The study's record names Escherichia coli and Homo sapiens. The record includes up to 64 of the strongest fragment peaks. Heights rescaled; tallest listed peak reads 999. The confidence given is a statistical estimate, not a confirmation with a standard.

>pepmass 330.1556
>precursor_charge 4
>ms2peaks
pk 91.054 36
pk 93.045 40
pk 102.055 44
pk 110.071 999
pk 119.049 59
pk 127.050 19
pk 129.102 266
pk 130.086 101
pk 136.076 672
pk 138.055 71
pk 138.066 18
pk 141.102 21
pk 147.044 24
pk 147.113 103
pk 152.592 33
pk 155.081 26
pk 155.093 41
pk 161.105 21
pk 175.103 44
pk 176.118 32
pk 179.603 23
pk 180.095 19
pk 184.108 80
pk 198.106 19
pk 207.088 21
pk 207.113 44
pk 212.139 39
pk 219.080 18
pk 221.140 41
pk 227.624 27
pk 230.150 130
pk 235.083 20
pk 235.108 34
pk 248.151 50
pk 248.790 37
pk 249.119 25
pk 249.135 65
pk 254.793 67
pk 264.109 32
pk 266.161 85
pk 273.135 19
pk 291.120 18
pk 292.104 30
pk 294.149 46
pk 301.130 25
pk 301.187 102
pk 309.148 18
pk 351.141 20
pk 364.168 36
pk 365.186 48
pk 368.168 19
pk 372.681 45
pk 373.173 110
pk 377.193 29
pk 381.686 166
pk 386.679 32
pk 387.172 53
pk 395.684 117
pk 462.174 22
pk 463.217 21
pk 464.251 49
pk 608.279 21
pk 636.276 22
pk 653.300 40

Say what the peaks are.
147.11: y1, 294.15: y2, 365.19: y3, 266.16: b2, 198.11: b3++, 653.30: b6, 395.68: b7++, 129.10: y1-H2O, 130.09: y1-NH3, 230.15: y2-CH4SO, 301.19: y3-CH4SO, 464.25: y4-CH4SO, 248.15: b2-H2O, 249.14: b2-NH3, 377.19: b3-H2O, 636.28: b6-NH3, 386.68: b7-H2O++, 387.17: b7-NH3++, 207.11: internal YA-CO, 219.08: internal AM[Oxidation], 235.11: internal YA, 273.14: internal HY-CO, 301.13: internal HY, 102.06: imm. E, 110.07: imm. H, 136.08: imm. Y

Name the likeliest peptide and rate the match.
HKESGNHYAM[Oxidation]K
Reliability: 99%

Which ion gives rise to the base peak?
Peak at m/z 110.071, assigned imm. H: the immonium ion of histidine.

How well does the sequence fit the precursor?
+0.1 ppm, based on a calculated m/z of 330.1556.

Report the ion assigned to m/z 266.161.
The peak at m/z 266.161 comes from b2, that is, the first 2 residues (HK), charge 1+.

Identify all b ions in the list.
b2, b3, b6 and b7.